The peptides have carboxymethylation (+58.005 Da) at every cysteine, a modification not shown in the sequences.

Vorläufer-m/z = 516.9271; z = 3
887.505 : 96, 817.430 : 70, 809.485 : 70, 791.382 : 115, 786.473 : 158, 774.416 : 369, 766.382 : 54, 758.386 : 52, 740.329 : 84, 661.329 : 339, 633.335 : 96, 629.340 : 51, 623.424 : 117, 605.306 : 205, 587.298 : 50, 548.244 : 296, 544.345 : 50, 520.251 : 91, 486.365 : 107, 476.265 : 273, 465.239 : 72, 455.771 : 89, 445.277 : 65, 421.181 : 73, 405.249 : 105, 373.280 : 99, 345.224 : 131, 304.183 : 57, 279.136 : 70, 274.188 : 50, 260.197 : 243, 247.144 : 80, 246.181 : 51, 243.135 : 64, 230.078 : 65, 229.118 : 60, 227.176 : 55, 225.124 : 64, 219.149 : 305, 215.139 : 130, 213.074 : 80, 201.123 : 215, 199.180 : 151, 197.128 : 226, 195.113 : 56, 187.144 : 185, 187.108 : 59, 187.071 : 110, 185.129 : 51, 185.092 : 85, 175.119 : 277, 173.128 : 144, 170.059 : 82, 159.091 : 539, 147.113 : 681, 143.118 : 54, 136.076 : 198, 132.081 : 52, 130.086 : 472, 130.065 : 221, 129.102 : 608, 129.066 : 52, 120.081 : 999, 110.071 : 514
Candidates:
1. KQQMLEWEMAVR (very strong, 99%)
Modified residues: none
Precursor mass error: +0.4 ppm
Matched intensity: 25%
Protein's organism: Callithrix jacchus
Observed mass: 1547.759 Da
Residues whose order the peaks leave open: K1-L5
Marked peaks:
mz,ion
120.081,b2-H2O²⁺
159.091,imm W
175.119,y1
476.265,y4
605.306,y5
345.224,y3
791.382,y6
758.386,b6
629.340,b5
587.298,y5-H2O
274.188,y2

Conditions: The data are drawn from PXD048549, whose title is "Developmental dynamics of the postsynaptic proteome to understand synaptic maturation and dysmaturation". Organisms in this study: Callithrix jacchus and Mus musculus. Peptides were produced with trypsin as the protease. Instrument = Q Exactive HF-X; fragmentation = HCD.